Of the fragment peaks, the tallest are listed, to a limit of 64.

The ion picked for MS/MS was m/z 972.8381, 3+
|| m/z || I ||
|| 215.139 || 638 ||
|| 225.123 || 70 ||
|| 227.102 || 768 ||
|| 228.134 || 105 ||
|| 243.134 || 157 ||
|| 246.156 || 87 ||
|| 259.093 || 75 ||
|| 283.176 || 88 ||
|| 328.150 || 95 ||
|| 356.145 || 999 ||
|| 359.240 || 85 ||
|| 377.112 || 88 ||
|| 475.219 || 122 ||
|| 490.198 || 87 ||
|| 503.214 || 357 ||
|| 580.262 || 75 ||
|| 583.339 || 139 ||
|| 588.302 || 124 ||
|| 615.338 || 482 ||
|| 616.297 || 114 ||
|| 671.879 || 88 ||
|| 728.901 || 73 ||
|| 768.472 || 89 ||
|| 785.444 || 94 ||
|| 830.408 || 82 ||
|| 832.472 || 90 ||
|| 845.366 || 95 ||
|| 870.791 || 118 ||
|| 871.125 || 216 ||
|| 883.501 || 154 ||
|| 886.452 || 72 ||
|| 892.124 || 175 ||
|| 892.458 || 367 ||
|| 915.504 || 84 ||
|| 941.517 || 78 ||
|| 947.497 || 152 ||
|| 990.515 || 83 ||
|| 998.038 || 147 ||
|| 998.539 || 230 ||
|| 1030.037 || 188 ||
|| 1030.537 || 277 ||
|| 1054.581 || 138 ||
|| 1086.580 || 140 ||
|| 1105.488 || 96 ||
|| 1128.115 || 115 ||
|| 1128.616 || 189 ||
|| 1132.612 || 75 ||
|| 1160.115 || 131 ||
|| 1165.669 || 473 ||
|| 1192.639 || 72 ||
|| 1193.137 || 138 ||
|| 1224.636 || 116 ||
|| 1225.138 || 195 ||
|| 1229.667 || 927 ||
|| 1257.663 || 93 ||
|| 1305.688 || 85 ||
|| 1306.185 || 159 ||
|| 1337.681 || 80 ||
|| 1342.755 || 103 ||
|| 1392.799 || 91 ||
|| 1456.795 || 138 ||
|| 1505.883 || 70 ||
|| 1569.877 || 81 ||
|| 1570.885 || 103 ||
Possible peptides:
* ELPEEFLNDM(+15.99)ILNLPGKDIM(+15.99)NVLAR | very strong
PTMs: oxidation on M10 and oxidation on M20
Elemental formula: C128H210N32O41S2
Monoisotopic mass: 2915.4773 Da
Mass error: +5.2 ppm
Bonds covered: 15 of 24
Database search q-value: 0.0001
From protein: Citrate synthase (Cthe_3027, A3DJU4)
Position in protein: 128-152
Organism: Acetivibrio thermocellus
Neutral mass: 2915.492 Da
Peaks accounted for: a2 = 215.139 | b2-H2O = 225.123 | b2 = 243.134 | y2 = 246.156 | int PGK = 283.176 | int PEE = 356.145 | y3 = 359.240 | int NDM(+15.99) = 377.112 | int LNDM(+15.99) = 490.198 | int PEEF = 503.214 | b5-H2O = 580.262 | y11-CH4SO++ = 583.339 | y11++ = 615.338 | int PEEFL = 616.297 | y12++ = 671.879 | y13++ = 728.901 | y7-CH4SO = 768.472 | y14++ = 785.444 | y7 = 832.472 | y8-CH4SO = 883.501 | y23+++ = 892.124 | y23+++ iso1 = 892.458 | y16++ = 915.504 | y8 = 947.497 | y18-CH4SO++ = 998.038 | y18-CH4SO++ iso1 = 998.539 | y18++ = 1030.037 | y18++ iso1 = 1030.537 | y19-CH4SO++ = 1054.581 | y19++ = 1086.580 | y20-CH4SO++ = 1128.115 | y20-CH4SO++ iso1 = 1128.616 | y10 = 1132.612 | y20++ = 1160.115 | y11-CH4SO = 1165.669 | y21-CH4SO++ = 1192.639 | y21-CH4SO++ iso1 = 1193.137 | y21++ = 1224.636 | y21++ iso1 = 1225.138 | y11 = 1229.667 | y23-CH4SO++ = 1305.688 | y23-CH4SO++ iso1 = 1306.185 | y23++ = 1337.681 | y12 = 1342.755 | y13-CH4SO = 1392.799 | y13 = 1456.795 | y14-CH4SO = 1505.883 | y14 = 1569.877 | y14 iso1 = 1570.885

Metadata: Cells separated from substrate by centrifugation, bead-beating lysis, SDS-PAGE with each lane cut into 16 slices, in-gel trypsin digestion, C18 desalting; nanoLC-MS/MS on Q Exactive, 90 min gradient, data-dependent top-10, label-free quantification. Sample conditions: organism: SEM1b microbial consortium (Ruminiclostridium thermocellum, Coprothermobacter proteolyticus, Methanothermobacter thermautotrophicus and others); material: cells from culture; medium: spruce cellulose medium; time: 23 h. Digested with trypsin. Mass spectrometer: Q Exactive. Fragmentation method: HCD.